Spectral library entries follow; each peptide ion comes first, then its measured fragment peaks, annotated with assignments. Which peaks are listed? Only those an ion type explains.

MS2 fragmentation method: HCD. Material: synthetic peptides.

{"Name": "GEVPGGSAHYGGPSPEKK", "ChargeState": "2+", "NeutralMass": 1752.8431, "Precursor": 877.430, "mzs": [129.102,147.113,159.076,187.071,258.145,275.206,286.138,501.304,507.230,657.814,686.343,725.857,734.862,784.394,792.355,799.432,868.926,962.496,1099.562,1170.578,1371.670,1468.724], "intensities": [6,3,2,15,3,4,3,7,4,3,2,9,100,13,3,8,3,7,8,3,4,19], "ann": ["y1-H2O","y1","a2","b2","a3","y2","b3","y4","internal-PGGSAH","y13²⁺","y14²⁺","y15-H2O²⁺","y15²⁺","y16²⁺","b9","y8","precursor-NH3²⁺","y9","y10","y11","y14","y15"]}
Probability: 99%